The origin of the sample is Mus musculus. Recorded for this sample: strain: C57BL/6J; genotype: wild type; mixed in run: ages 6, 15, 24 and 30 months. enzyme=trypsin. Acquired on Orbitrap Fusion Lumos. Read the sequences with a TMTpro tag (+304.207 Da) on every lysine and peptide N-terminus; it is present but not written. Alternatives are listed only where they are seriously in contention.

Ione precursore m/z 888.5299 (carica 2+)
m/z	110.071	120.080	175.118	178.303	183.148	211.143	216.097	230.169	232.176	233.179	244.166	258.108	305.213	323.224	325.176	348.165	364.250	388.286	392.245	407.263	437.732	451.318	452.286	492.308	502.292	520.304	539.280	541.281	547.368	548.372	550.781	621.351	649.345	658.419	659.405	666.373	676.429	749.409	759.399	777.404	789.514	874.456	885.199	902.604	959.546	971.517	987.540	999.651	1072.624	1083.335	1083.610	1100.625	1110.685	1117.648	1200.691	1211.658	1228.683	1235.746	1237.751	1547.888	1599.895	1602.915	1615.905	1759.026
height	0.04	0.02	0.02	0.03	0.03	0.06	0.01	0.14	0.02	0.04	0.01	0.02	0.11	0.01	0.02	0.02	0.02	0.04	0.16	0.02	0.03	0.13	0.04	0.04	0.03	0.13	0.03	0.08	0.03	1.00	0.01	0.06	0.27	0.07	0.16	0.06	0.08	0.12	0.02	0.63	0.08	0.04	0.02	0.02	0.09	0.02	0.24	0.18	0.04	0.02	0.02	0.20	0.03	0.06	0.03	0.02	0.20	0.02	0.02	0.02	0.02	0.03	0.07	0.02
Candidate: SQEQPLLQPK (0.99)
Monoisotopic mass: 1775.0438 Da
Mass error: +0.8 ppm
Explained intensity: 81%
Backbone bonds with an ion: 9 of 9
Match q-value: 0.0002
From protein: RING finger protein unkempt homolog (Unk, Q8BL48)
Taxon: Mus musculus
Order not shown by the fragments: none
Fragment annotation:
183.148: PL-CO internal
211.143: PL internal
258.108: QE internal
305.213: cleaved tag
364.250: a1
392.245: b1
451.318: y1
452.286: QPLL internal
492.308: a2
502.292: b2-H2O
520.304: b2
548.372: y2
621.351: a3
649.345: b3
658.419: y3-H2O
659.405: y3-NH3
676.429: y3
749.409: a4
759.399: b4-H2O
777.404: b4
789.514: y4
874.456: b5
902.604: y5
959.546: a6
987.540: b6
999.651: y6
1072.624: a7
1100.625: b7
1110.685: y7-NH3
1200.691: a8
1211.658: b8-NH3
1228.683: b8